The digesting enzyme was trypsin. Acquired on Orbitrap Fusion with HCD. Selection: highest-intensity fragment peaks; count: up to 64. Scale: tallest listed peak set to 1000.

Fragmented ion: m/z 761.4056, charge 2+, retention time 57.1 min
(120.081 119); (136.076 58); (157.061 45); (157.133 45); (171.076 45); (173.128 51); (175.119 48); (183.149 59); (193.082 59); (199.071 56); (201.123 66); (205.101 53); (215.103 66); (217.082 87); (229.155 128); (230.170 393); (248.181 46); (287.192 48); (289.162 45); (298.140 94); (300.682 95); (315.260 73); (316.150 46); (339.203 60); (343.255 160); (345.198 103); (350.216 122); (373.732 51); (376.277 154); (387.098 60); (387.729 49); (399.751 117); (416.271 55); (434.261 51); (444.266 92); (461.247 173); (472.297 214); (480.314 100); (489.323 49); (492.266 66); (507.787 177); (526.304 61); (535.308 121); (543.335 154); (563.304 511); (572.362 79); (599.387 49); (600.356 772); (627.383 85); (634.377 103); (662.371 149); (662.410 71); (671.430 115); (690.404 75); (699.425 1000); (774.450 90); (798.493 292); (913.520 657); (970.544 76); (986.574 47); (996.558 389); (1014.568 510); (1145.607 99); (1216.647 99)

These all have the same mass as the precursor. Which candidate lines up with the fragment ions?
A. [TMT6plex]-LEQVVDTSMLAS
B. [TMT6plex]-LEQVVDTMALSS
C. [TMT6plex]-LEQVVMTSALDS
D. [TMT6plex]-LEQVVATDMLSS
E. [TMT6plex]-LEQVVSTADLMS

B fits best. Matched ions (b and y): 7 for A, 10 for B, 5 for C, 7 for D and 6 for E.

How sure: 99%
Labelled peaks: 173.13 = int(LS-28) | 193.08 = y2 | 199.07 = int(DT-18) | 201.12 = int(LS) | 215.10 = int(VD) | 217.08 = int(DT) | 230.17 = cleaved tag | 298.14 = int(VDT-18) | 315.26 = a1 | 316.15 = int(VDT) | 343.26 = b1 | 472.30 = b2 | 572.36 = a3 | 600.36 = b3 | 671.43 = a4 | 699.43 = b4 | 798.49 = b5 | 913.52 = b6 | 986.57 = a7 | 996.56 = b7-18 | 1014.57 = b7 | 1145.61 = b8 | 1216.65 = b9